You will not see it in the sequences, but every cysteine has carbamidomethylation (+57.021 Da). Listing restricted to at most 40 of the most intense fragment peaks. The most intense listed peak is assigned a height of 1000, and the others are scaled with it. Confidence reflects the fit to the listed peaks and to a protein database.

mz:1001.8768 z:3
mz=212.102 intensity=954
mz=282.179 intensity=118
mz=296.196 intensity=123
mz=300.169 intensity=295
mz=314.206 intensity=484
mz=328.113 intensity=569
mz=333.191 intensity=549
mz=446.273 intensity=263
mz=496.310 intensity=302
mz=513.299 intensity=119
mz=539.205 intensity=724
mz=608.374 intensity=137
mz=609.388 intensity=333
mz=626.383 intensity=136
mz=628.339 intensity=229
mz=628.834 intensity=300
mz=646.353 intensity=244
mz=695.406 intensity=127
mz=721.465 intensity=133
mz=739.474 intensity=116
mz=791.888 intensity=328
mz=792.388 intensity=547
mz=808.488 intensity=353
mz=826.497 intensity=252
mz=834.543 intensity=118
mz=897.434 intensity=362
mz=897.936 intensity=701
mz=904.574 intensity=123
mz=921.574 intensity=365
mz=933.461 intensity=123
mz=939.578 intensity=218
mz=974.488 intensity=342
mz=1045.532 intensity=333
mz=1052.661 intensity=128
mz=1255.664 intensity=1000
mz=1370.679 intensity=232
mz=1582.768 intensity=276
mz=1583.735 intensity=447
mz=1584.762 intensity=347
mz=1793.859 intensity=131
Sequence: TVLLSIQALLSAPNPDDPLANDVAELWK (prob. 0.90)
Elemental formula: C136H219N33O43
Precursor mass error: +4.0 ppm
Bonds covered: 13 of 27
From protein: UBC core domain-containing protein (TRIADDRAFT_37524, B3RUZ6)
Location: 104-131
Observed mass: 3002.609 Da
Marked peaks: 212.102 -> internal PN | 282.179 -> internal PLA | 296.196 -> b(3)-18 | 300.169 -> internal LW | 314.206 -> b(3) | 328.113 -> internal PDD | 333.191 -> y(2) | 446.273 -> y(3) | 496.310 -> b(5)-18 | 539.205 -> internal PNPDD | 609.388 -> b(6)-18 | 628.339 -> y(11)^2+ | 646.353 -> y(5) | 791.888 -> y(14)^2+ | 792.388 -> y(14)^2+ M+1 | 808.488 -> b(8)-18 | 826.497 -> b(8) | 897.434 -> y(16)^2+ | 897.936 -> y(16)^2+ M+1 | 921.574 -> b(9)-18 | 939.578 -> b(9) | 974.488 -> y(8) | 1045.532 -> y(9) | 1052.661 -> b(10) | 1255.664 -> y(11) | 1370.679 -> y(12) | 1582.768 -> y(14) | 1793.859 -> y(16)

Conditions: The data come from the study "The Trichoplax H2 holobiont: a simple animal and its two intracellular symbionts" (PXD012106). The specimen is from Trichoplax sp. H2. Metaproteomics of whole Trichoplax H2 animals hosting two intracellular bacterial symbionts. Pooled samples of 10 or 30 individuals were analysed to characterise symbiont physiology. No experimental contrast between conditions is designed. The sample: material: whole animals. Cleaved with trypsin. Fragmentation was carried out by HCD, with Q Exactive as the instrument.